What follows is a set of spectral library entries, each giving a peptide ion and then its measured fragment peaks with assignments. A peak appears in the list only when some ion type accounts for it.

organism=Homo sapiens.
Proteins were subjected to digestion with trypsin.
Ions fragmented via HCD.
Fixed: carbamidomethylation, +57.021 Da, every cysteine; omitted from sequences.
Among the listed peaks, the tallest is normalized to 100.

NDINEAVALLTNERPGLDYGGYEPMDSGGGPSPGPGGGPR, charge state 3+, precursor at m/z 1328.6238
202.08 (18) (a2); 230.08 (75) (b2); 244.09 (28) (internal-NE); 315.13 (48) (internal-NEA); 343.16 (64) (b3); 414.20 (24) (internal-NEAV); 457.21 (18) (b4); 540.29 (17) (y6); 569.22 (15) (b5-17); 586.25 (43) (b5);
640.26 (31) (b6-17); 657.28 (35) (b6); 694.36 (73) (y8); 739.33 (29) (b7-17); 740.34 (63) (y17^2+); 756.35 (29) (b7); 810.37 (24) (b8-17); 827.39 (28) (b8); 878.45 (27) (y10); 935.47 (23) (y11);
940.48 (16) (b9); 992.49 (21) (y12); 1049.51 (27) (y13); 1136.55 (100) (y14); 1251.58 (23) (y15); 1294.08 (14) (y27^2+); 1415.63 (18) (y29^2+); 1466.16 (43) (y30^2+); 1479.66 (70) (y17); 1522.70 (42) (y31^2+);
1553.79 (25) (b14); 1579.24 (25) (y32^2+); 1579.74 (61) (y32^2+ 13C); 1614.76 (63) (y33^2+); 1664.30 (27) (y34^2+); 1699.81 (18) (y35^2+)
Reliability: 0.99